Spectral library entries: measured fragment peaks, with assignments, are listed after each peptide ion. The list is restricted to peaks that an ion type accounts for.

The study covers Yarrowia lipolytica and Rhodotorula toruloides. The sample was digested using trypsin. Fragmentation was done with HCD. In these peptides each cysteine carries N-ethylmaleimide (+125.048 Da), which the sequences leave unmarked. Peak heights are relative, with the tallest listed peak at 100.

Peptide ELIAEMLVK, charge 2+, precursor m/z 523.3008
129.102|1.2 y1-H2O
130.086|2.8 y1-NH3
147.112|7.8 y1
157.133|2.5 internal IA-CO
185.128|3.6 internal IA
201.087|3.8 internal AE
215.139|35.7 a2
225.123|8.1 b2-H2O
243.134|20.2 b2
246.181|6.4 y2
314.171|1.9 internal IAE
332.127|3.4 internal AEM
338.207|15.1 b3-H2O
345.696|1.2 y6²⁺
356.218|2.1 b3
359.265|4.9 y3
374.174|1.3 internal EML
402.238|15.6 y7²⁺
409.244|5.3 b4-H2O
445.211|6.4 internal IAEM
490.306|16.2 y4
538.287|5.2 b5-H2O
601.337|2.0 y5-H2O
619.348|29.4 y5
669.327|3.9 b6-H2O
672.372|2.3 y6-H2O
690.385|100.0 y6
782.409|1.3 b7-H2O
803.468|57.0 y7
916.554|1.4 y8
Certainty: high, 99%

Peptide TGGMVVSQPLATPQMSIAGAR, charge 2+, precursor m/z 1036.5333
175.118|3.0 y1
345.159|3.8 internal GGMV
347.136|7.7 b4
418.207|3.8 a5
446.205|13.8 b5
517.282|4.3 a6
527.263|5.7 b6-H2O
545.273|7.4 b6
760.362|4.5 b8
930.484|23.7 y9
1027.533|4.1 parent-H2O²⁺
1031.520|12.4 y10
1102.561|9.3 y11
1312.701|100.0 y13
1440.766|9.2 y14
1527.788|27.5 y15
1626.857|9.9 y16
Certainty: high, 99%